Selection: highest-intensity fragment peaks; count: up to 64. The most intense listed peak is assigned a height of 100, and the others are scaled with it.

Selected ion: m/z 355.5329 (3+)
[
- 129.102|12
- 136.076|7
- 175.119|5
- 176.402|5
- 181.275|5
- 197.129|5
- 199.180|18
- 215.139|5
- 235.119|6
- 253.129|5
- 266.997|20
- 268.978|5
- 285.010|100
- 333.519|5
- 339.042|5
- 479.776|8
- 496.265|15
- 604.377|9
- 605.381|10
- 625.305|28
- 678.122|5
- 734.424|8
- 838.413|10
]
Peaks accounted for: 175.119 = y1 | 496.265 = y4 | 625.305 = y5
Peptide candidates:
- KPITEHSPR, probability 90%
Calculated monoisotopic mass: 1063.5774 Da; Mass error: -0.5 ppm; Cleavages seen: 3 of 8; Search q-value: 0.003; Protein's organism: Mus musculus; Stretches of unproven order: K1-T4, H6-P8

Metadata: This one is from Mus musculus. Peptides were produced with trypsin as the protease. Recorded with HCD fragmentation (instrument: Orbitrap Exploris 480).